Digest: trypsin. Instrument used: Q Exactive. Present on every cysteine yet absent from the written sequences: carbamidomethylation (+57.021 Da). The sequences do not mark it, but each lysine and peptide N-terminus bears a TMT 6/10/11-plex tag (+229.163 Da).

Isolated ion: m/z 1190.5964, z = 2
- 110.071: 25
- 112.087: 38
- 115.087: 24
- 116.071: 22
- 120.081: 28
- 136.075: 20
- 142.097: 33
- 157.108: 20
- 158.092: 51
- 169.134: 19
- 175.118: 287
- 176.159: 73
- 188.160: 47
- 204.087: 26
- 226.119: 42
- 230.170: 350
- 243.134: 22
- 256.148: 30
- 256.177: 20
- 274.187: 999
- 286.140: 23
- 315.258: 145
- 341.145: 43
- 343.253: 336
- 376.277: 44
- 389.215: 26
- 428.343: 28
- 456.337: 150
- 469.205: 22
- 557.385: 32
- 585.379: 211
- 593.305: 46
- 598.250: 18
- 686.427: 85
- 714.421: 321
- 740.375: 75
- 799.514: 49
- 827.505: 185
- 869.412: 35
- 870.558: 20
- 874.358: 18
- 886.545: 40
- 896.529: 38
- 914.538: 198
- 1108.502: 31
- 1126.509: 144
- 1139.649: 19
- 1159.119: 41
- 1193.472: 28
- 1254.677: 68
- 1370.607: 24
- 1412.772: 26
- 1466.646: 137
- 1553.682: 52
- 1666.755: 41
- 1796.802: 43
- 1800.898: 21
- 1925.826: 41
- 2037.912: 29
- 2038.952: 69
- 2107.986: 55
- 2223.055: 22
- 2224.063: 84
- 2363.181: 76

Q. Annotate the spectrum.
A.
m/z 175.118: y_1
m/z 274.187: y_2
m/z 389.215: y_3
m/z 593.305: y_5
m/z 740.375: y_6
m/z 869.412: y_7
m/z 1126.509: y_9
m/z 1466.646: y_12
m/z 1553.682: y_13
m/z 1666.755: y_14
m/z 343.253: b_1
m/z 456.337: b_2
m/z 585.379: b_3
m/z 714.421: b_4
m/z 827.505: b_5
m/z 914.538: b_6
m/z 1139.649: b_8
m/z 1254.677: b_9
m/z 157.108: y_1-H2O
m/z 158.092: y_1-NH3
m/z 256.177: y_2-H2O
m/z 1108.502: y_9-H2O
m/z 896.529: b_6-H2O
m/z 315.258: a_1
m/z 428.343: a_2
m/z 557.385: a_3
m/z 686.427: a_4
m/z 799.514: a_5
m/z 886.545: a_6
m/z 226.119: int(PQ)
m/z 243.134: int(LE)
m/z 341.145: int(PQD)
m/z 469.205: int(PQDQ)
m/z 112.087: immonium R-NH3
m/z 120.081: immonium F
m/z 230.170: cleaved tag

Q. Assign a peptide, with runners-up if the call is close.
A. LLEELSPQDQEEFGFDVR - 99%